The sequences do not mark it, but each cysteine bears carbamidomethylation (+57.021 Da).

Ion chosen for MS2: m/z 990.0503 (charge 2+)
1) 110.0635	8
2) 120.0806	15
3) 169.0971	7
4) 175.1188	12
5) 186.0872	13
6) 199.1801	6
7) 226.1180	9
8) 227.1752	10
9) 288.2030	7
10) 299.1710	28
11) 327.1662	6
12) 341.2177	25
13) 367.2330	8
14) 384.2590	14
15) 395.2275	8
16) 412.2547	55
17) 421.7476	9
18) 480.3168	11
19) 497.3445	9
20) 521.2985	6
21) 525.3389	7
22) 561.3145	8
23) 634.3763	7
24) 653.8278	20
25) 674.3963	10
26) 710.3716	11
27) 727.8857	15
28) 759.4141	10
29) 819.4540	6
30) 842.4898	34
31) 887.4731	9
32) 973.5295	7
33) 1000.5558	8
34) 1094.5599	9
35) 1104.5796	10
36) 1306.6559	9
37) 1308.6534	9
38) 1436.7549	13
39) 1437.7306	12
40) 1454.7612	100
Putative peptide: LLNALPEEVIQHTFNLK
Conf.: firm
Also possible: n/a
Theoretical neutral mass: 1978.0888 Da; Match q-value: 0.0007; Stretches of unproven order: P6-V9, H12-K17
Explained peaks: 120.0806 [imm F], 186.0872 [int NA], 199.1801 [a2], 227.1752 [b2], 299.1710 [int LNA], 341.2177 [b3], 384.2590 [a4], 395.2275 [b4-NH3], 412.2547 [b4], 497.3445 [a5], 525.3389 [b5], 727.8857 [y12(2+)], 759.4141 [y6], 887.4731 [y7], 1000.5558 [y8], 1436.7549 [y12-H2O], 1437.7306 [y12-NH3], 1454.7612 [y12]

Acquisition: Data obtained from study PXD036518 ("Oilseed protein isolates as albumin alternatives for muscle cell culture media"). Experimental condition: organism: Glycine max; material: soybean protein isolate; extract: alkaline extraction, acid precipitation, soluble at pH 7.2, ultrafiltration 3 kDa. Protease: trypsin. Fragmentation was carried out by HCD, with Orbitrap Exploris 480 as the instrument.